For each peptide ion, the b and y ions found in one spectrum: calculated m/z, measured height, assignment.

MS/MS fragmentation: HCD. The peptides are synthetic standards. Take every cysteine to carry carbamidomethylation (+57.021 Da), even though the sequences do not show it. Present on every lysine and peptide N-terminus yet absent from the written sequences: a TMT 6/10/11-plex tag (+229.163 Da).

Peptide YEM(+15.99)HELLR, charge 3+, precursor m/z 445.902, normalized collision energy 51
[175.119 98] [y1+]
[288.203 18] [y2+]
[334.198 4] [y5++]
[393.234 93] [b1+]
[401.287 29] [y3+]
[522.276 100] [b2+]
[530.330 31] [y4+]
[667.389 4] [y5+]

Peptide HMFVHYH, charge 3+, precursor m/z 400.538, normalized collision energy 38
[156.077 60] [y1+]
[184.118 9] [b1++]
[228.603 7] [y3++]
[249.638 2] [b2++]
[319.140 30] [y2+]
[323.173 2] [b3++]
[367.229 100] [b1+]
[456.199 6] [y3+]
[498.270 38] [b2+]
[555.267 1] [y4+]
[645.338 18] [b3+]
[744.406 6] [b4+]

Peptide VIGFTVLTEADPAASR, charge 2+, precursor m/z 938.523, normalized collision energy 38
[175.119 6] [y1+]
[262.151 1] [y2+]
[329.239 25] [b1+]
[333.188 1] [y3+]
[442.323 10] [b2+]
[499.344 8] [b3+]
[501.278 100] [y5+]
[646.413 5] [b4+]
[687.342 2] [y7+]
[747.460 6] [b5+]
[846.529 5] [b6+]
[917.432 1] [y9+]
[959.613 3] [b7+]
[1030.516 1] [y10+]
[1060.660 1] [b8+]
[1375.767 3] [b11+]
[1434.722 1] [y14+]

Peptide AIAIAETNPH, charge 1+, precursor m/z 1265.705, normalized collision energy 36
[156.077 15] [y1+]
[253.130 30] [y2+]
[301.207 49] [b1+]
[414.291 49] [b2+]
[485.328 100] [b3+]
[598.413 62] [b4+]
[669.450 57] [b5+]
[798.492 40] [b6+]
[899.540 24] [b7+]
[1013.583 27] [b8+]

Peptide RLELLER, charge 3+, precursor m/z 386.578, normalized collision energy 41
[175.119 100] [y1+]
[193.639 26] [b1++]
[250.181 4] [b2++]
[304.162 27] [y2+]
[314.703 64] [b3++]
[371.245 14] [b4++]
[386.271 6] [b1+]
[417.246 37] [y3+]
[427.787 3] [b5++]
[492.308 2] [b6++]
[499.355 2] [b2+]
[530.330 23] [y4+]
[628.398 12] [b3+]
[659.372 10] [y5+]
[741.482 5] [b4+]
[772.456 10] [y6+]

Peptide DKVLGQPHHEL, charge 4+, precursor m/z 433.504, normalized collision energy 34
[132.102 9] [y1+]
[261.145 1] [y2+]
[316.661 11] [y5++]
[345.197 10] [b1+]
[351.731 50] [b2++]
[398.203 28] [y3+]
[401.265 100] [b3++]
[445.271 2] [b8+++]
[457.807 45] [b4++]
[486.318 74] [b5++]
[490.958 4] [b9+++]
[533.972 5] [b10+++]
[535.262 8] [y4+]
[550.347 45] [b6++]
[598.874 3] [b7++]
[632.315 11] [y5+]
[667.403 13] [b8++]
[971.629 1] [b5+]
[1099.688 2] [b6+]

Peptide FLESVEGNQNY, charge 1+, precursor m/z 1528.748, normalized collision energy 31
[377.239 33] [b1+]
[490.323 34] [b2+]
[619.365 78] [b3+]
[706.397 100] [b4+]
[805.466 59] [b5+]
[934.508 89] [b6+]
[991.530 30] [b7+]
[1105.573 48] [b8+]
[1233.631 29] [b9+]
[1347.674 19] [b10+]

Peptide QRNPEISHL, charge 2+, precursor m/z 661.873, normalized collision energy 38
[269.161 100] [y2+]
[356.193 52] [y3+]
[358.229 12] [b1+]
[427.738 86] [b5++]
[469.277 20] [y4+]
[484.280 32] [b6++]
[527.796 84] [b7++]
[596.325 92] [b8++]
[628.373 23] [b3+]
[695.372 22] [y6+]
[854.468 74] [b5+]
[967.552 30] [b6+]
[1054.584 75] [b7+]

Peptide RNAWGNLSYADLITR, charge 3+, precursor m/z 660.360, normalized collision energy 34
[175.119 46] [y1+]
[193.639 4] [b1++]
[250.661 14] [b2++]
[276.167 12] [y2+]
[286.179 10] [b3++]
[379.219 12] [b4++]
[386.271 2] [b1+]
[389.251 10] [y3+]
[407.730 12] [b5++]
[426.235 2] [y7++]
[464.751 87] [b6++]
[500.314 1] [b2+]
[502.335 95] [y4+]
[521.293 45] [b7++]
[564.809 63] [b8++]
[571.351 3] [b3+]
[617.362 28] [y5+]
[646.341 32] [b9++]
[681.859 12] [b10++]
[688.399 41] [y6+]
[739.373 100] [b11++]
[740.383 37] [y13++]
[757.431 3] [b4+]
[795.915 19] [b12++]
[814.452 4] [b5+]
[851.462 27] [y7+]
[852.457 20] [b13++]
[902.981 4] [b14++]
[928.495 10] [b6+]
[938.494 38] [y8+]
[1041.579 2] [b7+]
[1051.578 7] [y9+]
[1128.611 3] [b8+]
[1165.621 2] [y10+]
[1222.643 3] [y11+]

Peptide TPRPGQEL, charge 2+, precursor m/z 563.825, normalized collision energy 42
[132.102 23] [y1+]
[261.145 5] [y2+]
[331.218 100] [b1+]
[341.216 1] [b4++]
[369.727 13] [b5++]
[389.203 3] [y3+]
[433.756 13] [b6++]
[446.225 1] [y4+]
[498.277 19] [b7++]
[543.277 56] [y5+]
[584.372 6] [b3+]
[699.378 3] [y6+]
[738.446 5] [b5+]
[796.431 55] [y7+]

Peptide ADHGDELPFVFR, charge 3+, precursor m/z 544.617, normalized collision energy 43
[175.119 22] [y1+]
[277.150 61] [b3++]
[301.207 10] [b1+]
[305.661 18] [b4++]
[322.187 8] [y2+]
[333.192 3] [y5++]
[363.174 100] [b5++]
[416.234 94] [b2+]
[421.256 13] [y3+]
[427.696 26] [b6++]
[484.238 4] [b7++]
[553.293 11] [b3+]
[568.324 22] [y4+]
[610.315 3] [b4+]
[665.377 62] [y5+]
[725.342 9] [b5+]
[778.461 7] [y6+]
[854.384 5] [b6+]
[907.504 5] [y7+]
[967.468 2] [b7+]
[1022.531 1] [y8+]
[1079.552 5] [y9+]